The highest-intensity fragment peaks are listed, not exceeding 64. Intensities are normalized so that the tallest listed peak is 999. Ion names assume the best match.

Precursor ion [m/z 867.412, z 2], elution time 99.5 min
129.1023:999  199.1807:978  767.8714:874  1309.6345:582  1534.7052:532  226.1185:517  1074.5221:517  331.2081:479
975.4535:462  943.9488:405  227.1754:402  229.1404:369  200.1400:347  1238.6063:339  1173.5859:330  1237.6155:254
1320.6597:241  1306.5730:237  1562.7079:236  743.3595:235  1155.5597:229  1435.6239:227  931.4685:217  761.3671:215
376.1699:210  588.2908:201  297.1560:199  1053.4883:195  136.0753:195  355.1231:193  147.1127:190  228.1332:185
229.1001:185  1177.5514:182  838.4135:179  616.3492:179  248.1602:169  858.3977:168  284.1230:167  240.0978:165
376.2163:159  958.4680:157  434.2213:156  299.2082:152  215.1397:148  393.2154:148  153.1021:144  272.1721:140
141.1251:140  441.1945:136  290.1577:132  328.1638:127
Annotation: y3 331.21, y6 616.35, y8 931.47, y10 1177.55, y11 1306.57, y12 1435.62, y13 1534.71, b2 200.14, b3 299.21, precursor-H2O 2+ 858.40
Best hit: AKVEEMDWEGIDGVR, 0.99
Monoisotopic mass: 1732.8090 Da | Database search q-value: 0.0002 | Measured neutral mass: 1732.809 Da | Residues the ladder does not order: A1-K2, M6-D7, W8-E9, G10-D12, G13-R15

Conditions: This one is from Arabidopsis thaliana. Sample conditions: material: seedlings; time: 8 days growth, 6 h biotin labelling; medium: liquid medium; extract: streptavidin-purified biotinylated proteins, on-bead trypsin digest. Enzymatic digestion was performed using trypsin. Mass spectrometer used: Q Exactive Plus.